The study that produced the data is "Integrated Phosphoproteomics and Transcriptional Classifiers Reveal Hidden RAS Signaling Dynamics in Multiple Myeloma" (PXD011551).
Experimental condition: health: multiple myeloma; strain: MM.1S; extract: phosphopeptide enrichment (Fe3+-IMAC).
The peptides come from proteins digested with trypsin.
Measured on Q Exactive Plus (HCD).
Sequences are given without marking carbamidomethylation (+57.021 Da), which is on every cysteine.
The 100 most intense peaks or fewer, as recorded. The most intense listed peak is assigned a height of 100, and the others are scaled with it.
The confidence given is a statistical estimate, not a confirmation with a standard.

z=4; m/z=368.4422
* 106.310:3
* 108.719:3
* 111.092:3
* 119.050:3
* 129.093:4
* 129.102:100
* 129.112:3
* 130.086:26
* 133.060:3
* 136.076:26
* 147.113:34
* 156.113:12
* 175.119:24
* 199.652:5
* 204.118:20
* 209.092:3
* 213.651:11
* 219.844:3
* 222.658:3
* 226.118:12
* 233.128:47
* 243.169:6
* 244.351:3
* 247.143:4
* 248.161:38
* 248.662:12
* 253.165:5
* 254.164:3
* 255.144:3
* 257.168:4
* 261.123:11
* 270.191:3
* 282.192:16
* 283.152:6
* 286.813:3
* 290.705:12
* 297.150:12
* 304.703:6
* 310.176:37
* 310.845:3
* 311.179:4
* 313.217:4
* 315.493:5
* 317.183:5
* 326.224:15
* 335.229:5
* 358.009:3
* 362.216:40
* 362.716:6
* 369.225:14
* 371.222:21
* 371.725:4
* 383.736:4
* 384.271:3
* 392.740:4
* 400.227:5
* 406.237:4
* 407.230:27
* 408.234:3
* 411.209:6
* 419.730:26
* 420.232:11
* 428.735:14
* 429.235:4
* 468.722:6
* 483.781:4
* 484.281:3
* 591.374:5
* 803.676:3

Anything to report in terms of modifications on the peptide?
Yes, record phosphorylation on S4.

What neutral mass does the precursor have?
1469.740 Da, which is the difference m/z − 1.00728 multiplied by 4.

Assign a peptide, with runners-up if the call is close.
1. LRRS(ph)LDDKPYK 0.99

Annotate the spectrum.
147.11  y1
310.18  y2
407.23  y3
204.12  y3²⁺
270.19  b2
213.65  b3²⁺
297.15  b4²⁺
411.21  b6²⁺
468.72  b7²⁺
129.10  y1-H2O
130.09  y1-NH3
253.17  b2-NH3
248.16  b4-H3PO4²⁺
304.70  b5-H3PO4²⁺
362.22  b6-H3PO4²⁺
419.73  b7-H3PO4²⁺
483.78  b8-H3PO4²⁺
233.13  int(PY-CO)
261.12  int(PY)
129.11  imm. R
136.08  imm. Y
248.66  b4-H3PO4²⁺ isotope
311.18  y2 isotope
362.72  b6-H3PO4²⁺ isotope
408.23  y3 isotope
420.23  b7-H3PO4²⁺ isotope
484.28  b8-H3PO4²⁺ isotope

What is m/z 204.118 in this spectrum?
Ion: y3²⁺. m/z: 204.118. Corresponds to the last 3 residues (PYK), charge 2+.

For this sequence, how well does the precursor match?
Compared with the calculated m/z (368.4421), the error amounts to +0.3 ppm.